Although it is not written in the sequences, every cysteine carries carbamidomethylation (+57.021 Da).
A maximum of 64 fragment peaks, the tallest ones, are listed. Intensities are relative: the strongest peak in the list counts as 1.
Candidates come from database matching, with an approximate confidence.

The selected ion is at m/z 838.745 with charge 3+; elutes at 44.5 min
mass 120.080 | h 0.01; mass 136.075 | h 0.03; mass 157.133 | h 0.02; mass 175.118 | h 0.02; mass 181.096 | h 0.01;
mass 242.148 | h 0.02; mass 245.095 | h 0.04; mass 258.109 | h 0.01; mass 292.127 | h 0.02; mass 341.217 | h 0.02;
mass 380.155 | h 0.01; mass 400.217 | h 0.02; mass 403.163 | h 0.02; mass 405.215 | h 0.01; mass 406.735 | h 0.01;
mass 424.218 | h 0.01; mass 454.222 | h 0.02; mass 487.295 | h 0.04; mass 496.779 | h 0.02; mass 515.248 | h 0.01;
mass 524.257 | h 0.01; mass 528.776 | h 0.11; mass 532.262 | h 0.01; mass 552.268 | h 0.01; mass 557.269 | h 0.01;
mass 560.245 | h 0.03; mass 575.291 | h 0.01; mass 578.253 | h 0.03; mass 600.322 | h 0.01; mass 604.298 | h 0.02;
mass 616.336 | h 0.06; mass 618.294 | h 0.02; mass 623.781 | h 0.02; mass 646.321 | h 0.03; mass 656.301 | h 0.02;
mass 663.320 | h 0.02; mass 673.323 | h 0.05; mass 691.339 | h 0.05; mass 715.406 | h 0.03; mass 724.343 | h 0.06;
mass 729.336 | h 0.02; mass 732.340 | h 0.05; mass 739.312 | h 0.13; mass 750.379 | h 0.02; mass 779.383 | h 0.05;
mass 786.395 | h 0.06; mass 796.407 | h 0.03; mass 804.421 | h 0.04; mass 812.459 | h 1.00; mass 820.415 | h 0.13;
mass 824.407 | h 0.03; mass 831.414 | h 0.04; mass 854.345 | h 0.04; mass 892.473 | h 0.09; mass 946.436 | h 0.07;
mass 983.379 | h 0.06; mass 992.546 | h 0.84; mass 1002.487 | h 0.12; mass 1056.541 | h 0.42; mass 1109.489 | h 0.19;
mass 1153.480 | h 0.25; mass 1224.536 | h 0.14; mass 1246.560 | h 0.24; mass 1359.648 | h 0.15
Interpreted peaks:
- 812.459: y7
- 992.546: y9-CH4SO
- 1056.541: y9
- 528.776: y9++
- 616.336: y5
- 691.339: b6
- 673.323: b6-H2O
- 804.421: b7
- 487.295: y4
- 715.406: y6
- 136.075: immonium Y
- 496.779: y9-CH4SO++
- 175.118: y1
- 400.217: b4
- 406.735: y7++
- 120.080: immonium F
- 424.218: int(YLF)
Potential peptides:
1. LSAQQYLFSYQEPM[+15.9949]PVEQLAR, 0.90
Modified residues: oxidation on M14
Chemical formula: C113H172N28O35S
Calculated mass: 2513.2261 Da
Share of listed intensity explained: 53%
Backbone bonds with an ion: 9 of 20
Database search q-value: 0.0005
Source protein: Proteasome subunit alpha type (PPAR00522_LOCUS1130, A0A7S0YDQ4)
Position in protein: 95-115
Observed mass: 2513.213 Da

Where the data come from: Organism of origin: Polytomella sp. SAG 198.80. Sample details: strain: SAG 198.80; material: cells; medium: HAP medium with acetate (1 gC/L); time: exponential growth phase. Proteolytic enzyme: trypsin. Instrument for these spectra: Q Exactive HF.